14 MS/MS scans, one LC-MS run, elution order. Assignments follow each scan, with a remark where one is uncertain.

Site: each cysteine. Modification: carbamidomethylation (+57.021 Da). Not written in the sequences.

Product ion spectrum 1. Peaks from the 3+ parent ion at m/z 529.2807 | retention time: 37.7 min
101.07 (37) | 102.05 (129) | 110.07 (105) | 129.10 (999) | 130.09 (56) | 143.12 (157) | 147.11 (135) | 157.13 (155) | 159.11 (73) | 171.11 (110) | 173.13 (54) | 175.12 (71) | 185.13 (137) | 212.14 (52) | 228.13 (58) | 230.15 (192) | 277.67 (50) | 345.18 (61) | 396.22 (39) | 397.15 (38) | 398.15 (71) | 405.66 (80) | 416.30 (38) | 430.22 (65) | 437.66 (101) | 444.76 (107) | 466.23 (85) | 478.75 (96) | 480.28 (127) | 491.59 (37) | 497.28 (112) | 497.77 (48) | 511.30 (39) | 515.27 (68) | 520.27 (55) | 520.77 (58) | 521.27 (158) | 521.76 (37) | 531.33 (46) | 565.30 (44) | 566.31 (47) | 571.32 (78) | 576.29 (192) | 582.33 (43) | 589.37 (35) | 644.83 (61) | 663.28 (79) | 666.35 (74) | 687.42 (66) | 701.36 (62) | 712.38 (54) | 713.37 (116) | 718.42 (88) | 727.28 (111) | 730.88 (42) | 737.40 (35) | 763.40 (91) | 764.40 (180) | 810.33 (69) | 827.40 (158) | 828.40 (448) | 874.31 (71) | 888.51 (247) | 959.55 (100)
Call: no reliable match
Measured neutral mass: 1584.820 Da

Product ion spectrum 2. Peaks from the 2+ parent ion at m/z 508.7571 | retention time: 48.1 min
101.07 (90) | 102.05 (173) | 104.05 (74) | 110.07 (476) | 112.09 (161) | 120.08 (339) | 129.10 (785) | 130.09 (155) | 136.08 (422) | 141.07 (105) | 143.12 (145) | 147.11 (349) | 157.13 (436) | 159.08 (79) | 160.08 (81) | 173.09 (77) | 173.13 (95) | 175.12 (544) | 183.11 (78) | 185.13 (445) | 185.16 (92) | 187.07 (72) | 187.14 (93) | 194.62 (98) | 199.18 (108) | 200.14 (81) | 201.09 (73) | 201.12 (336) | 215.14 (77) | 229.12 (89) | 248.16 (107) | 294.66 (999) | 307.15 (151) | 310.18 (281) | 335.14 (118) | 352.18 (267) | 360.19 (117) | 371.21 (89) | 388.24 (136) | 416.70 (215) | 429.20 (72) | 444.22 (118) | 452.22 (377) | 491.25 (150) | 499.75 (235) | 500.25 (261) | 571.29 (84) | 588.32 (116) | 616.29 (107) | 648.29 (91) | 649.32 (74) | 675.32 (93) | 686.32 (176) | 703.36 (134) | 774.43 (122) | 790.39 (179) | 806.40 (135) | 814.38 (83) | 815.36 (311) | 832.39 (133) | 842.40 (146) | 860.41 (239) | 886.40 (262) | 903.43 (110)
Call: no peptide assigned
Measured neutral mass: 1015.500 Da

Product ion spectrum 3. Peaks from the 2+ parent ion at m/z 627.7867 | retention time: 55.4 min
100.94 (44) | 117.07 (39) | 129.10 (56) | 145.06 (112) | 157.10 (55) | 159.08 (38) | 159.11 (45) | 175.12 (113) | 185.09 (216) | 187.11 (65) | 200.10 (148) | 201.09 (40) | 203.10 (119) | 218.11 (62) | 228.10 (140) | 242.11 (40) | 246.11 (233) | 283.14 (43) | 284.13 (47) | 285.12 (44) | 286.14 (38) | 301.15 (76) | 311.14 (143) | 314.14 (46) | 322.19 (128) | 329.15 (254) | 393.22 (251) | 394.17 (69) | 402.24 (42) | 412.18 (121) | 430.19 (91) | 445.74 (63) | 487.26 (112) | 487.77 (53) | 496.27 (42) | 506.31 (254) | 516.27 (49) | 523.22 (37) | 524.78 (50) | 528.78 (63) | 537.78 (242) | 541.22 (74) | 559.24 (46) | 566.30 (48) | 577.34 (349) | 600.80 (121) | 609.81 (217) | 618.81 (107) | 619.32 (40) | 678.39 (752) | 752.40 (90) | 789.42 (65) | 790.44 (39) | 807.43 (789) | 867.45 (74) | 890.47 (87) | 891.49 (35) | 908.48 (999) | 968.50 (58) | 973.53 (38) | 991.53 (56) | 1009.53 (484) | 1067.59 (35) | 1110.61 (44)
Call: GNSEDPMTLYK, 0.50; else another sequence or form, 0.50
Measured neutral mass: 1253.559 Da
What each peak is:
129.10: y1-H2O
506.31: y4-H2O
752.40: y6
Probable second peptide in the scan: SGTTTETALAFR (2+, m/z 627.82): b2 145.06, b3 246.11, y2 322.19, y3 393.22, y5 577.34, y6 678.39, y7 807.43, y8 908.48, y9 1009.53

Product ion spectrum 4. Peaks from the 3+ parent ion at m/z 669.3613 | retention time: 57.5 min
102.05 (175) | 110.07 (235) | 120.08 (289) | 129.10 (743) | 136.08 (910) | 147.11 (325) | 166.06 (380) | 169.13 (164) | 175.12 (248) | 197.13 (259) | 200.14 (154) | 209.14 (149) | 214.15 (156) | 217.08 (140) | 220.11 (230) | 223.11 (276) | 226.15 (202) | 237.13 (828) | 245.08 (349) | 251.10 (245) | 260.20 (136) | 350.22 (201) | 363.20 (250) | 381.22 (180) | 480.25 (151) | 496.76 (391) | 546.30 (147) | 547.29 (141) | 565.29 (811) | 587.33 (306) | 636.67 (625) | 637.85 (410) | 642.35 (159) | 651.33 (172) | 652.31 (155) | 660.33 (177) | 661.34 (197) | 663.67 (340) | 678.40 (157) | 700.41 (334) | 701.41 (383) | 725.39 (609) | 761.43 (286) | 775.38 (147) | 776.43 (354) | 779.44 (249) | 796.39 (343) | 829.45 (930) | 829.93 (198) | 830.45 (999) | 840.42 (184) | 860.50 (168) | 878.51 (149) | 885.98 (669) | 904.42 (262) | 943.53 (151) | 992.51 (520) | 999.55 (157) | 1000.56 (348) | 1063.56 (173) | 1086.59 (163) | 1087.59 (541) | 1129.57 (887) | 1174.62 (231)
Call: VHLTNVNVPKEIEEQEK, 0.75; else another sequence or form, 0.25
Measured neutral mass: 2005.062 Da
What each peak is:
102.05: imm(E)
110.07: imm(H)
129.10: y1-H2O
147.11: y1
209.14: a2
237.13: b2
350.22: b3
565.29: y9^2
775.38: y6
904.42: y7
1129.57: y9
Probable second peptide in the scan: YSSGIELNAVQR (2+, m/z 668.85): y1 175.12, b2 251.10, y5 587.33, y6 700.41, y7 829.45, y9 999.55, y10 1086.59

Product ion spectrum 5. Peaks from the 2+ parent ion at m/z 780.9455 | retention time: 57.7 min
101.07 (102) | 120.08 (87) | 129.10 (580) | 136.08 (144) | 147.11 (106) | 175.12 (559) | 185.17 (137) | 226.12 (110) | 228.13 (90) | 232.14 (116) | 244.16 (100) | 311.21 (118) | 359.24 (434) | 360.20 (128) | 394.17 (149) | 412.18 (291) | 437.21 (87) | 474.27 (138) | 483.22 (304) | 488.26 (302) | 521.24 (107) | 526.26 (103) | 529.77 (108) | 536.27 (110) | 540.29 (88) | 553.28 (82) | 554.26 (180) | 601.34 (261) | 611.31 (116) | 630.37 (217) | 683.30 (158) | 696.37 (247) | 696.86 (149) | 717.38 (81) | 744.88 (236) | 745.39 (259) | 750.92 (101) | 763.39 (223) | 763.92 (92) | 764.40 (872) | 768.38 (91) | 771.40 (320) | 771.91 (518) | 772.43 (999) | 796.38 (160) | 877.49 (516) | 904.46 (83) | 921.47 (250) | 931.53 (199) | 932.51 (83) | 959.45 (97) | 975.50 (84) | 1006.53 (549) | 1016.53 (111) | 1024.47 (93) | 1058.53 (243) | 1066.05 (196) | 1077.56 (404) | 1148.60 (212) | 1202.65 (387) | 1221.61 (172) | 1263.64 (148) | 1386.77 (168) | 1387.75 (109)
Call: not identified
Measured neutral mass: 1559.876 Da

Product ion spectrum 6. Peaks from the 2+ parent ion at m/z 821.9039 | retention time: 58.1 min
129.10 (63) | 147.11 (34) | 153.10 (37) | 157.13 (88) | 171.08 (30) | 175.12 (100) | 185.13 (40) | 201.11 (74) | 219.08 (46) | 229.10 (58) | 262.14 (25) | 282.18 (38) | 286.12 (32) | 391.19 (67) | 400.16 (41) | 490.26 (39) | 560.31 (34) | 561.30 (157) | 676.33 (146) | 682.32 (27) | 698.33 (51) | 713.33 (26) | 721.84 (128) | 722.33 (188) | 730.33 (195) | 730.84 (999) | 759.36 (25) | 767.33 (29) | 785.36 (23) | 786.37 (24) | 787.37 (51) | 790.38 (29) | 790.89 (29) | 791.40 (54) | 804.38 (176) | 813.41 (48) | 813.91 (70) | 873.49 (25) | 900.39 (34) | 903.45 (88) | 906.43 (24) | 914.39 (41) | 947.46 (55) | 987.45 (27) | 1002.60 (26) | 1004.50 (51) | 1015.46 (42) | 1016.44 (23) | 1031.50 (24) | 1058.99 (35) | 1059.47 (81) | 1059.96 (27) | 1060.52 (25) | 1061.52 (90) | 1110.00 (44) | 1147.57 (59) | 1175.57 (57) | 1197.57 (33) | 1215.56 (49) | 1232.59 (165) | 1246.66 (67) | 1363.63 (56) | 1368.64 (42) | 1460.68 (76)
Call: not identified
Measured neutral mass: 1641.793 Da

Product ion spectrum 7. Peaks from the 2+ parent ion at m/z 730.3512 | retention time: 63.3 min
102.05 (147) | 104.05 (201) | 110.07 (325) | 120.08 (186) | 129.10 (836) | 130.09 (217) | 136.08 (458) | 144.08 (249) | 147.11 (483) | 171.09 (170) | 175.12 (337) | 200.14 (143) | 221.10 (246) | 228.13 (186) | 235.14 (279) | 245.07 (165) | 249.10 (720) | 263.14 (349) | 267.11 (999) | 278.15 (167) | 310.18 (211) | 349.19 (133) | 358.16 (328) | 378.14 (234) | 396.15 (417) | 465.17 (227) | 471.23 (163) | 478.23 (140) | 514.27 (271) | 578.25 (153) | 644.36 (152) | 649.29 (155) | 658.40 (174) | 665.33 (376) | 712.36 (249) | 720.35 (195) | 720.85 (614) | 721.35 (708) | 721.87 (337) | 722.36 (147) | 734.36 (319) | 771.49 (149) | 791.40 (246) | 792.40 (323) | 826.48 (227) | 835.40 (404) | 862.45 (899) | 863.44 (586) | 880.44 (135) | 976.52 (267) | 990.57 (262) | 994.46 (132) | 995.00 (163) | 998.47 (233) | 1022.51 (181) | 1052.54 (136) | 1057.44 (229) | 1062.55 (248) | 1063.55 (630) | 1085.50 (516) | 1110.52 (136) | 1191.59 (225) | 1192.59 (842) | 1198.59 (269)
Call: unknown
Measured neutral mass: 1458.688 Da
Part of the spectrum fits: EHESLAALEEAMK (2+, m/z 729.35): y1 147.11, b2 267.11, y2 278.15, y3 349.19, b3 396.15, y4 478.23, y7 791.40, y10 1062.55, y11 1191.59

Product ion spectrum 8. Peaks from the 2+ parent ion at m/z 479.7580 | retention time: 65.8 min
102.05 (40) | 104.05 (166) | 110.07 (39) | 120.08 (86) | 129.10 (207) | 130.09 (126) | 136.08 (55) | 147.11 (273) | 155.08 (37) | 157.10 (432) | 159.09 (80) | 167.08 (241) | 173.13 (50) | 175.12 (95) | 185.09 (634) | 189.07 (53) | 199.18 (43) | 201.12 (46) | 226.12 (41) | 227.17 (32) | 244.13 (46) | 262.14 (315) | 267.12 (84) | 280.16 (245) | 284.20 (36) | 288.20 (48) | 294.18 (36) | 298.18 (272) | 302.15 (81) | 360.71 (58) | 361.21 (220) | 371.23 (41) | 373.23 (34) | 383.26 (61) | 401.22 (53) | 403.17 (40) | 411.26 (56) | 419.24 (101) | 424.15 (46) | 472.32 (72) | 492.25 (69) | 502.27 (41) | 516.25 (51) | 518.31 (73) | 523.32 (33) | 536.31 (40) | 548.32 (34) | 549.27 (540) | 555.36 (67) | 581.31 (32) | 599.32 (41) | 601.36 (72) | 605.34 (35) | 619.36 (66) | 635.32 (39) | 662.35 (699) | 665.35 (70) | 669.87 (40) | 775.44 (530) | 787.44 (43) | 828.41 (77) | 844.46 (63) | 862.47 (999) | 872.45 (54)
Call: GNWELLAR, 0.60; else another sequence or form, 0.40
Measured neutral mass: 957.501 Da
What each peak is:
102.05: imm(E)
159.09: imm(W)
175.12: y1
472.32: y4
601.36: y5
787.44: y6

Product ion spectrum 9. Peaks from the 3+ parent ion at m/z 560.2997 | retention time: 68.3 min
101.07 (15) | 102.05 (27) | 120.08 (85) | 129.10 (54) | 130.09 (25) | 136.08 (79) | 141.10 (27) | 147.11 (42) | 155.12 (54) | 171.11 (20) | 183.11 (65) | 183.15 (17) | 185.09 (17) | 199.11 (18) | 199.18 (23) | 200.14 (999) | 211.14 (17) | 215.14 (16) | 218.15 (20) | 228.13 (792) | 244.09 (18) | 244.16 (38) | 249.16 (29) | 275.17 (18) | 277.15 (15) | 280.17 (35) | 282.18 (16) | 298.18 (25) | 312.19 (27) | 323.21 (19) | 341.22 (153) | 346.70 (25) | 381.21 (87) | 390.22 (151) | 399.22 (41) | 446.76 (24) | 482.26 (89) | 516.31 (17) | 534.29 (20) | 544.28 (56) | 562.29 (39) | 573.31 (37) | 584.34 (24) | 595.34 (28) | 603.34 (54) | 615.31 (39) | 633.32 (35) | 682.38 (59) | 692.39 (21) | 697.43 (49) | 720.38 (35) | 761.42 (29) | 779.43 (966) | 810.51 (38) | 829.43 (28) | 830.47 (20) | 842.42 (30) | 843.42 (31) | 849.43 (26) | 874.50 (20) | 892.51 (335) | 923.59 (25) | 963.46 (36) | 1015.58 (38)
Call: YRVPGFENLSLQQK, 0.90
Monoisotopic mass: 1677.8839 Da
Bonds covered: 8 of 13
Measured neutral mass: 1677.877 Da
What each peak is:
101.07: imm(Q)
102.05: imm(E)
120.08: imm(F)
129.10: y1-H2O
130.09: y1-NH3
136.08: imm(Y)
147.11: y1
275.17: y2
516.31: y4
573.31: b5
603.34: y5
692.39: a6
720.38: b6
830.47: y7
849.43: b7
963.46: b8
Probable second peptide in the scan: NIIPSITYAK (2+, m/z 560.32): y2 218.15, b2 228.13, b3 341.22, y3 381.21, y4 482.26, y5 595.34, y6 682.38, y7 779.43, y8 892.51

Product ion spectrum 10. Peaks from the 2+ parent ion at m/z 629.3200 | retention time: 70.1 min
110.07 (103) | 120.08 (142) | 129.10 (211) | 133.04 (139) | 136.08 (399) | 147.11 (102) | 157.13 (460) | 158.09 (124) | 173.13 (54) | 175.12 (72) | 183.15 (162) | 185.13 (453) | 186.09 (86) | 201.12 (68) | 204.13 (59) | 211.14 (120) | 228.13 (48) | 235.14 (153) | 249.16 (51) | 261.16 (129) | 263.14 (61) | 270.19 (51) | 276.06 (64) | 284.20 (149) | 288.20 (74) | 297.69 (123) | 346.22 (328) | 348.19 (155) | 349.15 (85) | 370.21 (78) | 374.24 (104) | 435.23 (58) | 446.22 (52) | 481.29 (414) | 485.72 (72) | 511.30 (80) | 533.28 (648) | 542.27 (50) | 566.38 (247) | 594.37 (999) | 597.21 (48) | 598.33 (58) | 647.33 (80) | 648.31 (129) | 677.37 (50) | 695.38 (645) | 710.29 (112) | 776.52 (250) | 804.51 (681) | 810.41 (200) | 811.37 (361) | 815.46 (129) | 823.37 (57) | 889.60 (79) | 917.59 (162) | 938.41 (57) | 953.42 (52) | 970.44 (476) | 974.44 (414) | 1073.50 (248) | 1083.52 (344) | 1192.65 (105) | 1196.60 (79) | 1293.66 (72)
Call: AIVYYDPNFR, 0.90
Monoisotopic mass: 1256.6190 Da
Bonds covered: 6 of 9
Measured neutral mass: 1256.625 Da
What each peak is:
120.08: imm(F)
136.08: imm(Y)
157.13: a2
158.09: y1-NH3
175.12: y1
185.13: b2
284.20: b3
533.28: y4
648.31: y5
811.37: y6
974.44: y7
1073.50: y8
Probable second peptide in the scan: RIPNLPIICDPSHIGGK (3+, m/z 629.68): y1 147.11, y2 204.13, y3 261.16, b2 270.19, y4 374.24, b4 481.29, y5 511.30, b5 594.37, y6 598.33, y7 695.38, b7 804.51, y8 810.41, b8 917.59, y9 970.44, y10 1083.52, b10 1192.65, y11 1196.60, y12 1293.66

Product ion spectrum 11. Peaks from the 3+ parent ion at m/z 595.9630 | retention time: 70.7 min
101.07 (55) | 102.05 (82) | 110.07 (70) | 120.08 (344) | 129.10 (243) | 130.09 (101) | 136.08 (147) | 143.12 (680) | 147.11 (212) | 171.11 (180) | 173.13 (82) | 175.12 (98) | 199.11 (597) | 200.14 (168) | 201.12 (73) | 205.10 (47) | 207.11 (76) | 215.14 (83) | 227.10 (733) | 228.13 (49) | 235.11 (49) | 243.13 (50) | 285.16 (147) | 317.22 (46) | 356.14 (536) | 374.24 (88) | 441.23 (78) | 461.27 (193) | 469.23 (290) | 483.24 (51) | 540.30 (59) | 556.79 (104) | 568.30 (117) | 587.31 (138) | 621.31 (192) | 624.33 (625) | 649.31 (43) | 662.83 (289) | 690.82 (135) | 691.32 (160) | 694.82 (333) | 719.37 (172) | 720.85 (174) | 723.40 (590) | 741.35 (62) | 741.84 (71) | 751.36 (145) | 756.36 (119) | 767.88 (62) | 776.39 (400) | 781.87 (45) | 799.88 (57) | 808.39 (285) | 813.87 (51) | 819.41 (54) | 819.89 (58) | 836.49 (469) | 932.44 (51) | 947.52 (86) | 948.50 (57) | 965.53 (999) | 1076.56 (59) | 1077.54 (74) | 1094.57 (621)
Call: no reliable match
Measured neutral mass: 1784.867 Da

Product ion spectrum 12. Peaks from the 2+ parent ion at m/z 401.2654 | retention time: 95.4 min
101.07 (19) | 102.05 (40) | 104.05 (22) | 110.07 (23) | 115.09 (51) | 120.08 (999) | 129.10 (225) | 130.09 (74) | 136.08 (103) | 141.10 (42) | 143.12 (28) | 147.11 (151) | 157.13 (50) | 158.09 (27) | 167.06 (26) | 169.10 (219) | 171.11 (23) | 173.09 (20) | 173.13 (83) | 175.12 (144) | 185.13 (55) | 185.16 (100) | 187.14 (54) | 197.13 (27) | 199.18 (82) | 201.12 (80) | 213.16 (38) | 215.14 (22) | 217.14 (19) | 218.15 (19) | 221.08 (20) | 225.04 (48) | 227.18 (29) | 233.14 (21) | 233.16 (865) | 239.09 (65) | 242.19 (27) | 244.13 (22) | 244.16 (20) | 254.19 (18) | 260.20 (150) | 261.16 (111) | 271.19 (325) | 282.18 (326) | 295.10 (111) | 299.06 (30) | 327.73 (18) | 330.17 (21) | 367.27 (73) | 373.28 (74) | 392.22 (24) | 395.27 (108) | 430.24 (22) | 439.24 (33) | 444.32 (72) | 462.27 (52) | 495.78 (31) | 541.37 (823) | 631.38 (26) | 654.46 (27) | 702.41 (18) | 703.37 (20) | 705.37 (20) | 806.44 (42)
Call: FLPAILK, 0.95
Monoisotopic mass: 800.5160 Da
Bonds covered: 6 of 6
Measured neutral mass: 800.516 Da
What each peak is:
120.08: imm(F)
129.10: y1-H2O
130.09: y1-NH3
141.10: internal PA-CO
147.11: y1
157.13: internal AI-CO
169.10: internal PA
185.13: internal AI
199.18: internal IL-CO
227.18: internal IL
233.16: a2
242.19: y2-H2O
260.20: y2
261.16: b2
271.19: y5^2
282.18: internal LPA
327.73: y6^2
373.28: y3
395.27: internal LPAI
444.32: y4
541.37: y5
654.46: y6

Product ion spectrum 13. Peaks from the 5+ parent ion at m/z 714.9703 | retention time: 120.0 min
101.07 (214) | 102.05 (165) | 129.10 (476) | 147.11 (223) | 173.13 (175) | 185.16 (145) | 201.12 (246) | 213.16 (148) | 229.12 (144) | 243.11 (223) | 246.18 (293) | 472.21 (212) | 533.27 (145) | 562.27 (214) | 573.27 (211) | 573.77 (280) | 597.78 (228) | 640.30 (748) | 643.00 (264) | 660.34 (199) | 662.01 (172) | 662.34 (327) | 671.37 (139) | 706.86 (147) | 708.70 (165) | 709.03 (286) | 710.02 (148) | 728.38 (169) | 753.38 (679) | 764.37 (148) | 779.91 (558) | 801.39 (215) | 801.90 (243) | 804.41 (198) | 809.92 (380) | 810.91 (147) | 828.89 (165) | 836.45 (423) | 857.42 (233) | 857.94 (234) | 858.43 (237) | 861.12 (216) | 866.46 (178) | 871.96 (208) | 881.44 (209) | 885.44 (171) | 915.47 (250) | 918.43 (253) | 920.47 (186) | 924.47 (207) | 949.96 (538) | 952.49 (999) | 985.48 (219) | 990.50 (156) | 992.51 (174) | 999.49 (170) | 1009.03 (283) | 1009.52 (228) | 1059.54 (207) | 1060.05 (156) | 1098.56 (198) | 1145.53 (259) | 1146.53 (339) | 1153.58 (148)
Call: unassigned
Measured neutral mass: 3569.815 Da

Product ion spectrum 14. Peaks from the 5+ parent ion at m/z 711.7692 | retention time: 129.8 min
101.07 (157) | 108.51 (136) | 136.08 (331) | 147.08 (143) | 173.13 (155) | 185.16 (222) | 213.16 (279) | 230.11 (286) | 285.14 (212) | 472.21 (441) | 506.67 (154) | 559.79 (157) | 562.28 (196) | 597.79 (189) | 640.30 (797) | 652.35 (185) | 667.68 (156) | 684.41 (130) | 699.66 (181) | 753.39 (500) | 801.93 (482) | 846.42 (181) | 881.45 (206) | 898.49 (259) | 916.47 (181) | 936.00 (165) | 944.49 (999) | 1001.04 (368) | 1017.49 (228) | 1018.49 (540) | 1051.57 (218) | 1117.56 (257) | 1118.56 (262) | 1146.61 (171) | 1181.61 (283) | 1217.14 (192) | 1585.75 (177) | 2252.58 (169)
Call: no peptide assigned
Measured neutral mass: 3553.810 Da

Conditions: Enzymatic digestion was performed using trypsin. Run on Orbitrap Exploris 480, fragmented with HCD.